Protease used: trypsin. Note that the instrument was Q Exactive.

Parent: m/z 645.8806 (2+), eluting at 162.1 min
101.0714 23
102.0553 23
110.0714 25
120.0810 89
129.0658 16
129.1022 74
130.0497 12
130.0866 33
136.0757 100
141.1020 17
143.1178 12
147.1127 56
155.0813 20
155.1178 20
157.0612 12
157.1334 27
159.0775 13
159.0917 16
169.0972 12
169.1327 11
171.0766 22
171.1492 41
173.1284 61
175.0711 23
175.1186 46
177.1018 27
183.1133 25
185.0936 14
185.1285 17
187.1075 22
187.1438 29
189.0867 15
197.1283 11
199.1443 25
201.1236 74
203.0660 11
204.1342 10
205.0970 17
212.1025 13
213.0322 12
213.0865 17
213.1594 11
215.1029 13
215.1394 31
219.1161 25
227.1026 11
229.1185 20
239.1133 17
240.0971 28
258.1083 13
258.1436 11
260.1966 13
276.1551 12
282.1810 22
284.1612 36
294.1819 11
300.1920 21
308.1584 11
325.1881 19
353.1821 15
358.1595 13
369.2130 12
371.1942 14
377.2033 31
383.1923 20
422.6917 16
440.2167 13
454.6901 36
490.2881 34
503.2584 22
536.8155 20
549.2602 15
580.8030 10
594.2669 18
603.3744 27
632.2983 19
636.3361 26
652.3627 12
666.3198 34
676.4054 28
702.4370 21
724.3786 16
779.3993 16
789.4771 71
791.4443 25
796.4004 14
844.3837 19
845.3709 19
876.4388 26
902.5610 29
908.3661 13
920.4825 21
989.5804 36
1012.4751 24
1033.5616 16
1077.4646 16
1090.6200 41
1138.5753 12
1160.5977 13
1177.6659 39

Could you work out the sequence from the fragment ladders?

With m/z 645.8806 and charge 2+, the precursor has a neutral mass of 1289.747 Da.

Here is the y series, read from the C-terminus and starting from water plus a proton (19.018):
y1 147.1127: +128.0949 = K
y2 276.1551: +129.0424 = E
y3 377.2033: +101.0482 = T
y4 490.2881: +113.0848 = L/I
y5 603.3744: +113.0863 = L/I
y6 702.4370: +99.0626 = V
y7 789.4771: +87.0401 = S
y8 902.5610: +113.0839 = L/I
y9 989.5804: +87.0194 = S
y10 1090.6200: +101.0396 = T
y11 1177.6659: +87.0459 = S
Delta (MH+ - last y): 113.09 = L/I

The sequence assigned to this spectrum is ISTSLSVLLTEK, and its computed mass is 1289.744 Da. The masses do not tell L from I, so that choice is not read from the ladders.

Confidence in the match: confident, 99%
Fragment assignments: y1 at 147.1127, y2 at 276.1551, y3 at 377.2033, y4 at 490.2881, y5 at 603.3744, y6 at 702.4370, y7 at 789.4771, y8 at 902.5610, y9 at 989.5804, y10 at 1090.6200, y11 at 1177.6659, b2 at 201.1236, y1-H2O at 129.1022, y1-NH3 at 130.0866, y2-H2O at 258.1436, y10-H2O(2+) at 536.8155, b2-H2O at 183.1133, b3-H2O at 284.1612, b4-H2O at 371.1942, a2 at 173.1284, LSV-H2O internal at 282.1810, LSV internal at 300.1920, imm E at 102.0553
Looks chimeric with: LADM[Oxidation]LHVPVYLYGEAAR, 3+, precursor 645.33. Ions: y1 at 175.1186, b2 at 185.1285, y5 at 503.2584, y6 at 666.3198, y7 at 779.3993, b7 at 796.4004